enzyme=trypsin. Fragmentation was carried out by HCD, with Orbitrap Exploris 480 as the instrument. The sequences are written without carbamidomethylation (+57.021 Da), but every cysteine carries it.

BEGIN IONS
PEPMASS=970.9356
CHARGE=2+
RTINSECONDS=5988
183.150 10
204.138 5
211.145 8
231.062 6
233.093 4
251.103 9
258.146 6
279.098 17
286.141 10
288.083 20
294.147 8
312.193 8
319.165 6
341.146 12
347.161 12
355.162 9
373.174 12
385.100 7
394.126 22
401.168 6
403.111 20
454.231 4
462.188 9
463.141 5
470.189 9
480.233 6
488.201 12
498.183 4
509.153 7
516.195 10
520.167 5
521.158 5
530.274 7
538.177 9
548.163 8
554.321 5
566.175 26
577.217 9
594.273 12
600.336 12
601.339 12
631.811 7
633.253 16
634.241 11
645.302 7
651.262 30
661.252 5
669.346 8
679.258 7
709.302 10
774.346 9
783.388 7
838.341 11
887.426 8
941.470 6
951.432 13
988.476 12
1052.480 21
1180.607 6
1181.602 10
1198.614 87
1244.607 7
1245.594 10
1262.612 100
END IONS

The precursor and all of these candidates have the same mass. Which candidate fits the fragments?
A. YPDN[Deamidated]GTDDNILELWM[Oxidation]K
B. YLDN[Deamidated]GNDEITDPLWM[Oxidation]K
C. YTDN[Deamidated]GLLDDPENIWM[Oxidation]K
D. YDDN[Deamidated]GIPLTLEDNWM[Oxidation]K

D
Matched b and y ion counts: 2 for A, 2 for B, 2 for C and 14 for D.

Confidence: 0.95
Annotation: a2 251.103; b2 279.098; internal N[Deamidated]GI 286.141; internal DN[Deamidated]G 288.083; y2 294.147; internal PLT 312.193; b3 394.126; internal DN[Deamidated]GI 401.168; internal DDN[Deamidated]G 403.111; y3 480.233; b4 509.153; y4-CH4SO 530.274; a5 538.177; b5-H2O 548.163; internal PLTLE 554.321; b5 566.175; y4 594.273; y10++ 631.811; y5-CH4SO 645.302; a6 651.262; b6-H2O 661.252; internal PLTLED 669.346; b6 679.258; y5 709.302; y6-CH4SO 774.346; y6 838.341; y7-CH4SO 887.426; y7 951.432; y8-CH4SO 988.476; y8 1052.480; y10-CH4SO 1198.614; y10-H2O 1244.607; y10-NH3 1245.594; y10 1262.612